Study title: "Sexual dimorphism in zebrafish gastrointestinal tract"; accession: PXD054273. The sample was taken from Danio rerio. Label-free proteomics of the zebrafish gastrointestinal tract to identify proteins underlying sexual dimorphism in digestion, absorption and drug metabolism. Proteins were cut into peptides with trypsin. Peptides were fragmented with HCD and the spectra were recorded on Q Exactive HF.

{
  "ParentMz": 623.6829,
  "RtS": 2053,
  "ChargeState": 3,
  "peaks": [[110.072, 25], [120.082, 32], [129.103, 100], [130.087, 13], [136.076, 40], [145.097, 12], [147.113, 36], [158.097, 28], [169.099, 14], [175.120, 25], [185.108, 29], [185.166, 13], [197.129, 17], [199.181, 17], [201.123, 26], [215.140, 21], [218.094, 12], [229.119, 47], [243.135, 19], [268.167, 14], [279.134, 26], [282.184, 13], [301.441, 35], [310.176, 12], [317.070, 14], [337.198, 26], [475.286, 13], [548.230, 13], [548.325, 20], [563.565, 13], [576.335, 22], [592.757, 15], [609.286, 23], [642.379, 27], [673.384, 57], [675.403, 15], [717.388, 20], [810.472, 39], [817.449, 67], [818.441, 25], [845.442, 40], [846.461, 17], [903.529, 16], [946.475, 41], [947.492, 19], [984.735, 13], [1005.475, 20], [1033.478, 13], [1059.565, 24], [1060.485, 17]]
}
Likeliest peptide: IKTAVEPALEGSPTAGSLK
Estimated confidence: good
Formula: C82H141N21O28; Explained intensity: 38%; From protein: Apolipoprotein A-II (apoa2, B3DFP9); Position in protein: 51-69; Measured neutral mass: 1868.027 Da
Fragment matches: 129.103 y1-18, 817.449 y9, 673.384 y7, 946.475 y10, 810.472 b8, 147.113 y1, 642.379 b6, 337.198 y7(2+), 1059.565 y11, 576.335 y6, 475.286 y5, 130.087 y1-17, 282.184 internal PAL